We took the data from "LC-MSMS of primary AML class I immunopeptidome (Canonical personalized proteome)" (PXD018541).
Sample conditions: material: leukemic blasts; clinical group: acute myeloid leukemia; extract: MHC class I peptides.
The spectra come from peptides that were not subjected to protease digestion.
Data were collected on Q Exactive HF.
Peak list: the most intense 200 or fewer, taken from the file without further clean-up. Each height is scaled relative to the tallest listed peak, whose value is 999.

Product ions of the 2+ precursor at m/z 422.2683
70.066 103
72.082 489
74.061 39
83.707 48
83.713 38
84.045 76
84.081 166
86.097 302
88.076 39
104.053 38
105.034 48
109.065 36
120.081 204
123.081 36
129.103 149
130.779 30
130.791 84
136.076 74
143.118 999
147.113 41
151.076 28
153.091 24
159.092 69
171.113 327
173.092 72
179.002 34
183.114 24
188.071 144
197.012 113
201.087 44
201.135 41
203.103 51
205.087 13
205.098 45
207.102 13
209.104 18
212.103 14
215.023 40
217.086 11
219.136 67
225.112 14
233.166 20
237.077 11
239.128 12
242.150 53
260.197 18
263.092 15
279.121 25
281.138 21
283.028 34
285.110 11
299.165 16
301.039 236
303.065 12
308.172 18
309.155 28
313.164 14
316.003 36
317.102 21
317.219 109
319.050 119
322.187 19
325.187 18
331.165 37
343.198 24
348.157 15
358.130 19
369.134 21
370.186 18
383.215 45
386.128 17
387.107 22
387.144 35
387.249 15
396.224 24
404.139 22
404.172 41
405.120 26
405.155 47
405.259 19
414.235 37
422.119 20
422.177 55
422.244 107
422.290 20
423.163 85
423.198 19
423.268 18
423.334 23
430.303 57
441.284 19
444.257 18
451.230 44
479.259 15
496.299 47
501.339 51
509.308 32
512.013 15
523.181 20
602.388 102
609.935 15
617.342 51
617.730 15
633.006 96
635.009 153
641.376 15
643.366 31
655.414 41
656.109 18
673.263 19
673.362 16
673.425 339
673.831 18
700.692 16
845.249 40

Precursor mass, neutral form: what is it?
Applying (m/z − 1.00728) × 2 yields 842.522 Da.

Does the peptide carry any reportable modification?
No, nothing to report.

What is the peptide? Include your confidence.
AVATALGLK
Reliability: 99%
Lower-ranked matches: none

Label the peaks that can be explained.
a2	143.118
imm. V	72.082
y7	673.425
b2	171.113
imm. L/I	86.097
imm. K-NH3	84.081
y1-H2O	129.103
y3	317.219
y6	602.388
AT internal	173.092
y4	430.303
b3	242.150
y5	501.339
y1	147.113
y7-H2O	655.414
imm. T	74.061
b5	414.235
b6-H2O	509.308
b5-H2O	396.224
b4	343.198
y2	260.197
b4-H2O	325.187

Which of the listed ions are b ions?
b2, b3, b4 and b5.

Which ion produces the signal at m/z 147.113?
That peak, m/z 147.113, is y1: the last residue (K), charge 1+.

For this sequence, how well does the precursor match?
Against the calculated m/z of 422.2686, the error is -0.6 ppm.

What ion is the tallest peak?
m/z 143.118 is labelled a2, which refers to the first 2 residues (AV), charge 1+, minus CO.